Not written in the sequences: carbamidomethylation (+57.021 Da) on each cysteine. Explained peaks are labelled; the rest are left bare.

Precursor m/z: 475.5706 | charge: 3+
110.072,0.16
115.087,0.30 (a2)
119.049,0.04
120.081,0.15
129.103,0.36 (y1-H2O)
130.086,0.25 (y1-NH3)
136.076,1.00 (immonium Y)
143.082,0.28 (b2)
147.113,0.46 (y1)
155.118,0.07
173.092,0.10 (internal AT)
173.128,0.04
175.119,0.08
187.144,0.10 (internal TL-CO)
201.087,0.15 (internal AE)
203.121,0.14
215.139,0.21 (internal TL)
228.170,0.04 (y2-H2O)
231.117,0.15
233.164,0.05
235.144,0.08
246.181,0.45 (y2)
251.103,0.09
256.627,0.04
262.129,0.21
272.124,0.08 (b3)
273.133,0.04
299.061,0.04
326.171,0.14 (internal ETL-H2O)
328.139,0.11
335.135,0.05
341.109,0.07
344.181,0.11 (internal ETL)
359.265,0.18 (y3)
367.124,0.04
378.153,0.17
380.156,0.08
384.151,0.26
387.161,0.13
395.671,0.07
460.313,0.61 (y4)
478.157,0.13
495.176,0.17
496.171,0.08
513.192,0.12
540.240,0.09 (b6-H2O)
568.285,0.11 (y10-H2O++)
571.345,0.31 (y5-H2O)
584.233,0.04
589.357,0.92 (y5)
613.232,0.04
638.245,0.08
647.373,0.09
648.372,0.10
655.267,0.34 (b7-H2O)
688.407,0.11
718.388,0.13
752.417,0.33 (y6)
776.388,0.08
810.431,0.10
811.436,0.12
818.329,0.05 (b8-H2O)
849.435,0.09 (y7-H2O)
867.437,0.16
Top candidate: AAEATNDYETLVK
Estimated confidence: secure
Modifications: none
Elemental formula: C61H97N15O24
Error: +4.8 ppm
Share of listed intensity explained: 64%
Backbone bonds with an ion: 8 of 12
Species: Homo sapiens
Measured neutral mass: 1423.690 Da

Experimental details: The sample was prepared from Homo sapiens. Proteolysis was carried out with trypsin. Fragmentation method: HCD.